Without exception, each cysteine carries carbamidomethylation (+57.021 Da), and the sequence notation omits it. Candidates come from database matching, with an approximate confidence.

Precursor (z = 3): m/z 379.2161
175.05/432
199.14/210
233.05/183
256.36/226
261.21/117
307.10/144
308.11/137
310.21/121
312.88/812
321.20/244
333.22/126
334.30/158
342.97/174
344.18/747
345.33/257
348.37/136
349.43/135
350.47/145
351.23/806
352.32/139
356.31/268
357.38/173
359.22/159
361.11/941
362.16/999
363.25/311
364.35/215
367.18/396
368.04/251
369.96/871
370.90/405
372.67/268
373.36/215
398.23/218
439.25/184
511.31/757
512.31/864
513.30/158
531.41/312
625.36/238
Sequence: KTPALISDYK
Estimated confidence: 0.95
Mods: none; Error: -1.8 ppm; Share of listed intensity explained: 35%; Backbone bonds with an ion: 5 of 9; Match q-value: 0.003; Specificity: one end was not made by the enzyme; Order taken from the database: K1-A4, Y9-K10
Fragment annotation: 310.21 y2+, 512.31 y4+, 625.36 y5+, 369.96 y6++, 398.23 b4+, 511.31 b5+, 256.36 b5++, 312.88 b6++, 356.31 b7++, 373.36 precursor-H2O+++, 513.30 y4+ M+1

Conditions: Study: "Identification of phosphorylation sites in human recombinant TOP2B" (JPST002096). The specimen is from Homo sapiens. Recorded for this sample: strain: HEK293 (protein source); material: recombinant deubiquitinated TOP2B protein, gel band; method: nano C18 LC-MS/MS, LTQ-Orbitrap Velos Pro, CID top-10. Proteolysis was carried out with trypsin. Fragmentation: CID. MS2 resolution: low (0.5 m/z tolerance).